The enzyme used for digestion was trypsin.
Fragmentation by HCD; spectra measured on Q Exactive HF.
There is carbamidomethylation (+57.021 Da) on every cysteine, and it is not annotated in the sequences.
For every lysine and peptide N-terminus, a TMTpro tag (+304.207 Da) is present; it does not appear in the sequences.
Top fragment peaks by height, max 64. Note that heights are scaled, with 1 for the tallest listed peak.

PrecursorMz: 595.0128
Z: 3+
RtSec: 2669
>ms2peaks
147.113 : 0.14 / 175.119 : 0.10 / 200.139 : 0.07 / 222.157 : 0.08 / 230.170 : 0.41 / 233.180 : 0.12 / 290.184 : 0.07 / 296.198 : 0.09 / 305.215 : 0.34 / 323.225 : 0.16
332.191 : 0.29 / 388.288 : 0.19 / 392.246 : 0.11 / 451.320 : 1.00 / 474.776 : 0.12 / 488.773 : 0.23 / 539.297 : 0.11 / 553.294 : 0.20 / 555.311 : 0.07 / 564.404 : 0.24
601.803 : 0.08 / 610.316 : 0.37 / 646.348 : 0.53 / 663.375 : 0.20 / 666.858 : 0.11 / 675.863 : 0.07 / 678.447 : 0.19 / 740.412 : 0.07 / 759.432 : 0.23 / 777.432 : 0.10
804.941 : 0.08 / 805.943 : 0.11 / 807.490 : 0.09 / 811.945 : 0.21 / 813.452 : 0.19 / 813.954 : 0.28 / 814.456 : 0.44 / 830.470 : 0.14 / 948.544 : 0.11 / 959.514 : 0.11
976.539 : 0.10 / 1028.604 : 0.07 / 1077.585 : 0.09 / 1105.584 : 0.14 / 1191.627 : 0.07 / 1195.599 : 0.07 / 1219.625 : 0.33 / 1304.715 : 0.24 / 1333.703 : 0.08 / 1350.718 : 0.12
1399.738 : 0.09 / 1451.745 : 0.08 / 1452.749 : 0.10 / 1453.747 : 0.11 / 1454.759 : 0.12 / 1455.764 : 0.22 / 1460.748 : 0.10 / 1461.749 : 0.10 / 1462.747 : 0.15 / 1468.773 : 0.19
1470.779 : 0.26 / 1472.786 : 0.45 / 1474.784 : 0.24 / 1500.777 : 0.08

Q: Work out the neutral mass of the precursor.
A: First m/z − 1.00728, then × 3: 1782.017 Da.

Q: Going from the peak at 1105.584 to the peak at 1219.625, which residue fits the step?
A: Gap: 114.041 | Match: asparagine (N) | Residue mass: 114.043

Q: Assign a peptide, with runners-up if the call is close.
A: SRDLAEENLK
Confidence: 99%
Alternative assignments: none

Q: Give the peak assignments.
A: 451.320: y1, 646.348: b3-NH3, 610.316: b8²⁺, 305.215: intact tag, 1219.625: b8, 332.191: b3²⁺, 564.404: y2, 759.432: b4-NH3, 488.773: b6²⁺, 553.294: b7²⁺, 663.375: b3, 678.447: y3, 830.470: b5-NH3, 1105.584: b7, 959.514: b6-NH3, 666.858: b9²⁺, 948.544: a6, 392.246: b1, 976.539: b6, 1077.585: a7, 807.490: y4, 601.803: b8-NH3²⁺, 1191.627: a8

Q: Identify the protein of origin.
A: Inositol 1,4,5-triphosphate receptor associated 2 (Irag2, Q60664), residues 222 to 231.